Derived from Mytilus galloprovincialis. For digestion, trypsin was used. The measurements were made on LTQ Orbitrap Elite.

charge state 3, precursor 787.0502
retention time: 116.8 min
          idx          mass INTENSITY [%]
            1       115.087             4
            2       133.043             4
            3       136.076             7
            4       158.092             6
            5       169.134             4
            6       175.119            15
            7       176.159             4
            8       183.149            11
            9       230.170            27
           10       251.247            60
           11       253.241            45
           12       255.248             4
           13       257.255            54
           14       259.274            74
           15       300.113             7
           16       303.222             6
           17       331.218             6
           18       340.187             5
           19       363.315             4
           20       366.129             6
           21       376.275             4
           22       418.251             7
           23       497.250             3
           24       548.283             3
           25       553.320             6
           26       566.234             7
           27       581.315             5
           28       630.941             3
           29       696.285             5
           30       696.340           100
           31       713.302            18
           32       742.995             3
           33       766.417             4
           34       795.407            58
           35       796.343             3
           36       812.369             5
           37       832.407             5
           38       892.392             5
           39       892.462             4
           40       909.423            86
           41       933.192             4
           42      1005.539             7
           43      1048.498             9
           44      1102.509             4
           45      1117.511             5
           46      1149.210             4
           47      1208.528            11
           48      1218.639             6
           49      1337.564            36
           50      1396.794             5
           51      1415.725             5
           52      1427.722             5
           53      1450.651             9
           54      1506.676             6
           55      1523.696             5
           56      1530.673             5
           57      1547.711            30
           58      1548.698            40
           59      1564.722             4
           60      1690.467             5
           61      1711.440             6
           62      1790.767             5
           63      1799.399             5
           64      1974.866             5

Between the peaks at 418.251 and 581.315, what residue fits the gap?
It works out to 163.064, which fits tyrosine (Y) (residue mass 163.063).

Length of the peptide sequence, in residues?
It has 18 residues.

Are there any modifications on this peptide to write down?
Yes, the peptide bears a TMT 6/10/11-plex tag on the N-terminus, carbamidomethylation on C9 and carbamidomethylation on C15.

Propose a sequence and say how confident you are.
1. [+229.1629]-TSYDVPIEC[+57.0215]RPVFGC[+57.0215]SSR (prob. 0.99)

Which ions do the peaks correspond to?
[(133.04, "immonium C(cam)"), (136.08, "immonium Y"), (158.09, "y1-NH3"), (175.12, "y1"), (230.17, "tag ion"), (303.22, "a1"), (331.22, "b1"), (340.19, "int. PIE"), (366.13, "int. SYD"), (418.25, "b2"), (553.32, "a3"), (566.23, "y5"), (581.32, "b3"), (696.29, "y6-NH3"), (696.34, "b4"), (713.30, "y6"), (795.41, "b5"), (812.37, "y7"), (832.41, "y14^2"), (892.39, "y8-NH3"), (892.46, "b6"), (909.42, "y8"), (1005.54, "b7"), (1048.50, "y9-NH3"), (1208.53, "y10-NH3"), (1337.56, "y11-NH3"), (1450.65, "y12-NH3"), (1547.71, "y13-NH3"), (1564.72, "y13")]

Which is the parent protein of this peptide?
DUF19 domain-containing protein (MGAL_10B081069, A0A8B6EV33), residues 20 to 37.

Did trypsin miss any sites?
No missed sites.

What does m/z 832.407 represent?
The signal at m/z 832.407 corresponds to y14^2, namely the last 14 residues (VPIECRPVFGCSSR), charge 2+.